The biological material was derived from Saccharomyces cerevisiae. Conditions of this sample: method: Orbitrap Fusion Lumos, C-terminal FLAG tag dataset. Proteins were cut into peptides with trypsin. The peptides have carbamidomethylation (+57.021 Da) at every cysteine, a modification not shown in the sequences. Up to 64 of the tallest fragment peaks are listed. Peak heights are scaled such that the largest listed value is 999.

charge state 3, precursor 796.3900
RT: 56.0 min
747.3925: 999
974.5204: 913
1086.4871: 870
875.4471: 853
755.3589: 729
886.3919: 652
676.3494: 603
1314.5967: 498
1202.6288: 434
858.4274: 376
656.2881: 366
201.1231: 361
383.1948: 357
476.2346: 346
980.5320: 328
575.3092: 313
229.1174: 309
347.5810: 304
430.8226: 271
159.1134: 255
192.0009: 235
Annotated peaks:
| m/z | ion |
|---|---|
| 476.2346 | y4 |
| 575.3092 | y5 +V |
| 676.3494 | y6 +T |
| 747.3925 | y7 +A |
| 875.4471 | y8 +Q |
| 974.5204 | y9 +V |
| 1202.6288 | y11 +EV |
| 656.2881 | b7 |
| 755.3589 | b8 +V |
| 886.3919 | b9 +M |
| 1086.4871 | b11 +AE |
| 1314.5967 | b13 +VE |
| 858.4274 | y8-NH3 |
| 159.1134 | a2 |
| 201.1231 | internal TV |
| 229.1174 | internal EV |
| 383.1948 | internal DPAV |
Putative IDs:
1. VSADDPAVMAEVEVVQATVEAEK (very strong, 99%)
Modified residues: none
Molecular formula: C101H167N25O39S
Monoisotopic mass: 2386.1574 Da
Backbone bonds with an ion: 12 of 22
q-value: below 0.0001
Organism: Saccharomyces cerevisiae
Order taken from the database: V1-A7, A10-E11, E20-K23